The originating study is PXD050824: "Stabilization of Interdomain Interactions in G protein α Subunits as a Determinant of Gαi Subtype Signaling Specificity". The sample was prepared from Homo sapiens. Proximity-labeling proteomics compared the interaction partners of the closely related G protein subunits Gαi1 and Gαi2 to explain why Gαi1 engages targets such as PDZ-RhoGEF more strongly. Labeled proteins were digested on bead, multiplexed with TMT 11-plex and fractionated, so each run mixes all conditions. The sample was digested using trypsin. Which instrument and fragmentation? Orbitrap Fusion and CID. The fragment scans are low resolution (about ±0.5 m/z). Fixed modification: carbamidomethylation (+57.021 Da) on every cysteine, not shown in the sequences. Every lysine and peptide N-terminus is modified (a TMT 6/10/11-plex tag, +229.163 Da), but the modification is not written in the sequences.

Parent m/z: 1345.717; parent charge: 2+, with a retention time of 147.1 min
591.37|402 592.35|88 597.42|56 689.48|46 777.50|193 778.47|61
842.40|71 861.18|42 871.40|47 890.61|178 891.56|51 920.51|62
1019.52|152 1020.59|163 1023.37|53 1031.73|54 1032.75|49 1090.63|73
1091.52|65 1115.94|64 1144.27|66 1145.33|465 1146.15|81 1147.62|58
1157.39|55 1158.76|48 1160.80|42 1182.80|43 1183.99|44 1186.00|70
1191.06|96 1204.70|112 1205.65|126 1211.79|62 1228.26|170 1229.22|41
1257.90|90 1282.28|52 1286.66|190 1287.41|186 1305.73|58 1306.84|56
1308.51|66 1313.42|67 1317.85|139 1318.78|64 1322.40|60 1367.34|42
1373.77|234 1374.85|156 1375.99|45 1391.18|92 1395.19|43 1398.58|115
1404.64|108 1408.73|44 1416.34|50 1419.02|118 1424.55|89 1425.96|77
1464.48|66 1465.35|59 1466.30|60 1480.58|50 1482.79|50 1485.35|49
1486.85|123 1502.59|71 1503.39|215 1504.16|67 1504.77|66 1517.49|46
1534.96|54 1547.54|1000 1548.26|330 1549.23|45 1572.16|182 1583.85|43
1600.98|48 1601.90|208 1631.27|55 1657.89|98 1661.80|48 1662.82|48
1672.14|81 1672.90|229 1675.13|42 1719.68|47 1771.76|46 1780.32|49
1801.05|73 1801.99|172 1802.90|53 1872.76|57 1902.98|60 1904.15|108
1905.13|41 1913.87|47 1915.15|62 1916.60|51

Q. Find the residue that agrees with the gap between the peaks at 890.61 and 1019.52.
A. They sit 128.91 apart, and that matches glutamate (E) (residue mass 129.04).

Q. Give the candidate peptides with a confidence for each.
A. VFDWIEANLSEQQIVSNTLVR [firm, 99%]

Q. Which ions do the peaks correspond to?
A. b3 591.37, b3 M+1 592.35, y6 689.48, b4 777.50, b4 M+1 778.47, b5 890.61, b5 M+1 891.56, b6 1019.52, b7 1090.63, b8 1204.70, y11 1286.66, b9 1317.85, b9 M+1 1318.78, y12 1373.77, y12 M+1 1374.85, b10 1404.64, y13 1486.85, y14-NH3 1583.85, y14 1600.98, b12 1661.80, b12 M+1 1662.82, y15 1672.14, y16 1801.05, b14 1902.98

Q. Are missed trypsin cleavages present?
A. Missed sites: 0.

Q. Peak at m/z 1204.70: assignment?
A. m/z 1204.70 is due to b8, that is, the first 8 residues (VFDWIEAN), charge 1+.